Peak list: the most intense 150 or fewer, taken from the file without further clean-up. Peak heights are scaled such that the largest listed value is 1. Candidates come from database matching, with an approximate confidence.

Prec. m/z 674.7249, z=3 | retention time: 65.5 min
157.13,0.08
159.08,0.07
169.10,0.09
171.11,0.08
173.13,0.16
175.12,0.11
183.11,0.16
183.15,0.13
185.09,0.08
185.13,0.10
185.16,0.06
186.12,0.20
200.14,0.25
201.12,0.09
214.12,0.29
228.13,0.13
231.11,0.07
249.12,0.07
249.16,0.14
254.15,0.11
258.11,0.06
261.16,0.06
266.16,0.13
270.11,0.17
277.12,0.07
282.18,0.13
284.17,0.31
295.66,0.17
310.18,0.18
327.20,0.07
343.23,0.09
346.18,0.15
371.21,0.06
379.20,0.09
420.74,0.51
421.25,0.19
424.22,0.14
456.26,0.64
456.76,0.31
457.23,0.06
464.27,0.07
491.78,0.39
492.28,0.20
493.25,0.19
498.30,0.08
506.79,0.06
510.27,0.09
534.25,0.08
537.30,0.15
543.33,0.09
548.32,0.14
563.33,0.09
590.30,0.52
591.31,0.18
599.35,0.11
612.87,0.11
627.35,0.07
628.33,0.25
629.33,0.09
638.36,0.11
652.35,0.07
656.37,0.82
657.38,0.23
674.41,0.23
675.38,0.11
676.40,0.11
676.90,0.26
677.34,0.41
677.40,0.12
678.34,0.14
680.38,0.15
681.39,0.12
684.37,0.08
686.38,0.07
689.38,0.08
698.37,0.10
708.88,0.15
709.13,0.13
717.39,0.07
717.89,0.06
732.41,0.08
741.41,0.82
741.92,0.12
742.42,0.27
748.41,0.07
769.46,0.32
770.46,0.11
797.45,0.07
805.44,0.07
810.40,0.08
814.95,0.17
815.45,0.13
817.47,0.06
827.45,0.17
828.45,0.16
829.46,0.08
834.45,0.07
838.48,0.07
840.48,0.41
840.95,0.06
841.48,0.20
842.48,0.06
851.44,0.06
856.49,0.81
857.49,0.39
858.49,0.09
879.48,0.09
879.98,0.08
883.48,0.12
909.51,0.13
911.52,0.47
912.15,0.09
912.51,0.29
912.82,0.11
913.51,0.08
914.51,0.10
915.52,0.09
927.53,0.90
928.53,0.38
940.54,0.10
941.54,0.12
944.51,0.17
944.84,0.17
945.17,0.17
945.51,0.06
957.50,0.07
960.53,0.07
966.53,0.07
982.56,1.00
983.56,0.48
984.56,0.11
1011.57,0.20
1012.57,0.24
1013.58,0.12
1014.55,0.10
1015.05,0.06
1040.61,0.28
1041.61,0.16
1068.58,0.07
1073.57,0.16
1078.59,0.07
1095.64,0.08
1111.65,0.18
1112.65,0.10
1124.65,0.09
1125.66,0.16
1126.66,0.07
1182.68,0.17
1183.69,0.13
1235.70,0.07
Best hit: K[Carbamidomethyl]VDVEIVAALASLGTTIHK, likely; or [Carbamidomethyl]-KVDVEIVAALASLGTTIHK, long shot
From protein: Adenylosuccinate lyase (Adsl, Q95SP9)
Labelled peaks, taking the likeliest candidate: 157.13 (internal AL-CO); 159.08 (internal AS); 171.11 (internal VA); 173.13 (internal SL-CO); 183.11 (internal SL-H2O); 185.13 (internal AL); 201.12 (internal SL); 266.16 (y2-H2O); 284.17 (y2); 327.20 (internal AALA); 371.21 (b6(2+)); 420.74 (b7(2+)); 421.25 (b7(2+) iso1); 456.26 (b8(2+)); 456.76 (b8(2+) iso1); 457.23 (internal DVEI); 464.27 (y9(2+)); 491.78 (b9(2+)); 492.28 (b9(2+) iso1); 498.30 (y4); 548.32 (b10(2+)); 599.35 (y5); 628.33 (b5); 629.33 (b5 iso1); 638.36 (y6-H2O); 656.37 (y6); 657.38 (y6 iso1); 741.41 (b6); 742.42 (b6 iso1); 769.46 (y7); 770.46 (y7 iso1); 838.48 (y8-H2O); 840.48 (b7); 841.48 (b7 iso1); 842.48 (b7 iso2); 856.49 (y8); 857.49 (y8 iso1); 858.49 (y8 iso2); 909.51 (y9-H2O); 911.52 (b8); 927.53 (y9); 928.53 (y9 iso1); 982.56 (b9); 983.56 (b9 iso1); 984.56 (b9 iso2); 1040.61 (y10); 1041.61 (y10 iso1); 1095.64 (b10); 1111.65 (y11); 1112.65 (y11 iso1); 1182.68 (y12); 1183.69 (y12 iso1); 1235.70 (b12-H2O)

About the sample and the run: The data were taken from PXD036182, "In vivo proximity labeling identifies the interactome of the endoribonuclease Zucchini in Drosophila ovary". Taxonomy: Drosophila melanogaster. Conditions of this sample: material: ovary; genotype: transgenic Zucchini-TurboID; treatment: bait: Zucchini-TurboID; extract: streptavidin-enriched biotinylated peptides. The peptides come from proteins digested with trypsin. MS2 spectra: HCD, acquired on Orbitrap Eclipse.